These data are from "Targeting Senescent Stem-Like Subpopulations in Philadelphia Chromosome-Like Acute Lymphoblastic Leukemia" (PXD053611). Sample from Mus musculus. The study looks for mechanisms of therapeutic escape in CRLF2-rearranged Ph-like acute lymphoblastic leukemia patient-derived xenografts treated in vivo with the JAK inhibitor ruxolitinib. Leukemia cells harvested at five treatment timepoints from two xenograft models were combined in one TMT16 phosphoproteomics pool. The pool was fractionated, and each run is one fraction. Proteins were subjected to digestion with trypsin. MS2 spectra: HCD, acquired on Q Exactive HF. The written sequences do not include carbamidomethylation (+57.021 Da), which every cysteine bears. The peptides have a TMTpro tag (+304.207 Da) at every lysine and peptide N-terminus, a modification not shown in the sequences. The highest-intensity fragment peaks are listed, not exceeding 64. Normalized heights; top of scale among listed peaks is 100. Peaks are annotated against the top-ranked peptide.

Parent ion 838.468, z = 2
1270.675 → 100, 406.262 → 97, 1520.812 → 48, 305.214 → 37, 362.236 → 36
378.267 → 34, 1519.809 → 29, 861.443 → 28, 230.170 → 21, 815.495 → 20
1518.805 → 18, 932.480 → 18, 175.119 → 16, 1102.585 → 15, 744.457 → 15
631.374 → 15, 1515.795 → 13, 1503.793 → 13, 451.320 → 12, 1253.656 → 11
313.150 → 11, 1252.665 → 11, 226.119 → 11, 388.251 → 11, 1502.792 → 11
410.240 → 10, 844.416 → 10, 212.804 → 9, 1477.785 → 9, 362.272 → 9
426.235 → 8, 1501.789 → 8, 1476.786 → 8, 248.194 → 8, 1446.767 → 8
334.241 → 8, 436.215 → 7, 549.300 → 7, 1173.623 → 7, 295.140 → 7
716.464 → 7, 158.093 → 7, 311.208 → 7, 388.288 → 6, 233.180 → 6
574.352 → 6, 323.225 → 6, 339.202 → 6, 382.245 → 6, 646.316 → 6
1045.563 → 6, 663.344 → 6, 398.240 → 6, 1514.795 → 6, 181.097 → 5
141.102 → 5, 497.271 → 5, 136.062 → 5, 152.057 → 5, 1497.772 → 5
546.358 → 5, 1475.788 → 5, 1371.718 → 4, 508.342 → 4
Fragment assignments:
158.09: y1-NH3
175.12: y1
226.12: int(PAG)
295.14: int(PTN-H2O)
305.21: cleaved tag
313.15: int(PTN)
339.20: int(PAGL)
378.27: a1
406.26: b1
410.24: int(PAGLA)
426.24: int(PTNL)
436.22: y4
546.36: a3
549.30: y5
574.35: b3
631.37: b4
646.32: y6-NH3
663.34: y6
716.46: a5
744.46: b5
815.50: b6
844.42: y8-NH3
861.44: y8
932.48: y9
1045.56: y10
1102.59: y11
1173.62: y12
1252.67: y13-H2O
1253.66: y13-NH3
1270.68: y13
Leading candidate: TPAGLAPTNLSSSR (prob. 0.99)
Modifications: only the fixed ones
Chemical formula: C65[13C]7H123N19[15N]2O24
Intensity explained: 60%
Bonds covered: 10 of 13
Source protein: Serine/arginine repetitive matrix protein 2 (Srrm2, Q8BTI8)
Position in protein: 2310-2323
Neutral mass: 1674.921 Da
Stretches of unproven order: P7-T8